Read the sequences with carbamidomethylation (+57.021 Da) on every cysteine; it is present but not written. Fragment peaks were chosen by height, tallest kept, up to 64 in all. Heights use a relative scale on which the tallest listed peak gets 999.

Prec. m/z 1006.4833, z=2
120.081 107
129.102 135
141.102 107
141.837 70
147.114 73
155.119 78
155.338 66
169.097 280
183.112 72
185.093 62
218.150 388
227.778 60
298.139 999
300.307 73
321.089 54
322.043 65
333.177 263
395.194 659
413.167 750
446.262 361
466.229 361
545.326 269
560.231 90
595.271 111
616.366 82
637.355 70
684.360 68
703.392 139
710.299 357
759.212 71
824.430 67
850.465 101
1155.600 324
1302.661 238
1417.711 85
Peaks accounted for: 147.114 = y1 +K | 218.150 = y2 +A | 333.177 = y3 +D | 446.262 = y4 +I | 545.326 = y5 +V | 616.366 = y6 +A | 703.392 = y7 +S | 850.465 = y8 +F | 1155.600 = y11 +GTF | 1302.661 = y12 +F | 1417.711 = y13 +D | 183.112 = b2 +[+26.0157]-VG | 298.139 = b3 +D | 395.194 = b4 +P | 466.229 = b5 +A | 595.271 = b6 +E | 710.299 = b7 +D | 129.102 = y1-H2O | 155.119 = a2 | 141.102 = int(PA-CO) | 169.097 = int(PA) | 413.167 = int(DPAE) | 560.231 = int(PAEDF) | 120.081 = Imm-F
Peptide matches:
  [+26.0157]-VGDPAEDFGTFFSAVIDAK | probable, 90%
Precursor error: -2.7 ppm
Explained intensity: 90%
Protein match: Delta-1-pyrroline-5-carboxylate dehydrogenase, mitochondrial (ALDH4A1, P30038)
Protein positions: 377-395

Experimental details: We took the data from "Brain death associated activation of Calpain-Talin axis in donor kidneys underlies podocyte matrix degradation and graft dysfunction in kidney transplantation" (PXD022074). Origin (species): Homo sapiens. Conditions of this sample: run type: fraction series; material: kidney cortex biopsy, pooled; fraction: gel slice 15. Digestion was done with trypsin. Acquisition was done on Q Exactive HF.